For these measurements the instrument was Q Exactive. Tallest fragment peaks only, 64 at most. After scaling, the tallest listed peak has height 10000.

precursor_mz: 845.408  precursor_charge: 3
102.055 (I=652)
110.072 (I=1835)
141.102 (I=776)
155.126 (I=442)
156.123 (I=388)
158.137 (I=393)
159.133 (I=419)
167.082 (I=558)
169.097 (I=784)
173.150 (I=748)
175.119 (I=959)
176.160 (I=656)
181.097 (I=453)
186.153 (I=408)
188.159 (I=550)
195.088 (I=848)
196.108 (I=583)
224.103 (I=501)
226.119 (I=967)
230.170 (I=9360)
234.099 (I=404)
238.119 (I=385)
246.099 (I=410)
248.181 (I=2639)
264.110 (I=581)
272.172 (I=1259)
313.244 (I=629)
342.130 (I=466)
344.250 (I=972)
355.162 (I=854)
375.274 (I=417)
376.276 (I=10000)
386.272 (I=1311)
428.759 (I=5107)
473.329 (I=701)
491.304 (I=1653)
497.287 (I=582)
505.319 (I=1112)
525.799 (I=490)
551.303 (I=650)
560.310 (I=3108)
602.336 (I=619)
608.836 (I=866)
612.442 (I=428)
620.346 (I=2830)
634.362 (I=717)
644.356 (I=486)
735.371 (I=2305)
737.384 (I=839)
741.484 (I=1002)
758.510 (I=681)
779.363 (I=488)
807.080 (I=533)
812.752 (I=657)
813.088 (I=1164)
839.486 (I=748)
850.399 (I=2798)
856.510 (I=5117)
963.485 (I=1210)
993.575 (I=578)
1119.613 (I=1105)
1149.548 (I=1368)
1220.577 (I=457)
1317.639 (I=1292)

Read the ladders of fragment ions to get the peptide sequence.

The precursor appears at m/z 845.408 with charge 3+; its neutral mass is 2533.202 Da.

y ladder from the C-terminus, baseline water + proton = 19.018:
y1 376.276: +357.258 = K(+229.16)
y2 491.304: +115.028 = D
y3 620.346: +129.042 = E
y4 735.371: +115.025 = D
y5 850.399: +115.028 = D
y6 963.485: +113.086 = L/I
y? 1149.548: +186.063 = a gap, perhaps W, or A + D, or E + G
y? 1220.577: +71.029 = A
y? 1317.639: +97.062 = P
The last y ion falls 1216.57 short of MH+, which corresponds to an unassigned stretch

b series read N-terminus first; origin at a proton (1.007):
b1 386.272: +385.265 = R with the terminal +229.16
b3 612.442: +226.170 = possibly L/I + L/I
b4 741.484: +129.042 = E
b5 856.510: +115.026 = D
b6 993.575: +137.065 = H

Given the precursor mass, the b ion at 993.575 and the y ion at 1317.639 break bonds that are 224.00 apart: an unassigned stretch

Combined: [+229.1629]-R{226.170}EDH{224.00}PA{186.063}LDDEDK[+229.1629]. These steps give only the mass of each gap. L = Leu or Ile.

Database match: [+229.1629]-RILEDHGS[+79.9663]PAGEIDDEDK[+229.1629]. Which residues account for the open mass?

The gap of 226.170 is IL, calculated 226.168.
The gap of 224.00 is GS[+79.9663], calculated 224.020.
The gap of 186.063 is GE, calculated 186.064.
Calculated mass 2533.210 Da; observed 2533.202 Da.

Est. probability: 0.99
Fragment annotation: imm E = 102.055, imm H = 110.072, internal-PA-CO = 141.102, internal-PA = 169.097, internal-HG = 195.088, internal-PAG = 226.119, cleaved tag = 230.170, internal-PAGE = 355.162, y1 = 376.276, b1 = 386.272, b5²⁺ = 428.759, y2 = 491.304, b6²⁺ = 497.287, b7²⁺ = 525.799, b8-H3PO4²⁺ = 560.310, y3-H2O = 602.336, b9-H3PO4²⁺ = 608.836, b3 = 612.442, y3 = 620.346, b10-H3PO4²⁺ = 644.356, y4 = 735.371, b12-H3PO4²⁺ = 737.384, b4 = 741.484, precursor-H3PO4³⁺ = 812.752, precursor-H3PO4³⁺+i = 813.088, b5-NH3 = 839.486, y5 = 850.399, b5 = 856.510, y6 = 963.485, b6 = 993.575, b8-H3PO4 = 1119.613, y8 = 1149.548, y9 = 1220.577, y10 = 1317.639